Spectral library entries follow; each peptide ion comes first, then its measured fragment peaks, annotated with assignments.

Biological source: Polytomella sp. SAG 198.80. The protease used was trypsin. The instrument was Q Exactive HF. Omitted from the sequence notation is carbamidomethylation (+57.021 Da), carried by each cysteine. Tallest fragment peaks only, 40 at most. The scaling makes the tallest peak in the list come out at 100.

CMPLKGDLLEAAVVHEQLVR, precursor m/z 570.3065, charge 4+
120.081 10
129.102 11
175.119 8 y1
211.144 7 int. PL
216.080 24
264.083 8 a2
391.217 24 y6++
440.753 13 y7++
494.235 8 int. VHEQ
502.300 17
515.333 7 y4
525.808 9 y9++
561.327 14 y10++
582.299 9
615.389 11
617.328 6 y11-NH3++
624.368 19 int. PLKGDL
626.354 16 y5-H2O
630.416 12
644.371 43 y5
658.358 8
680.865 10
718.394 29
729.423 32
766.420 7
781.432 100 y6
787.384 8
790.363 7
801.432 31
823.423 15
824.942 9 y15++
858.447 14
865.438 29
880.498 86 y7
888.986 17 y16++
945.477 33
979.564 20 y8
1042.529 59
1121.647 23 y10
1250.675 19 y11
How sure: almost certain, 99%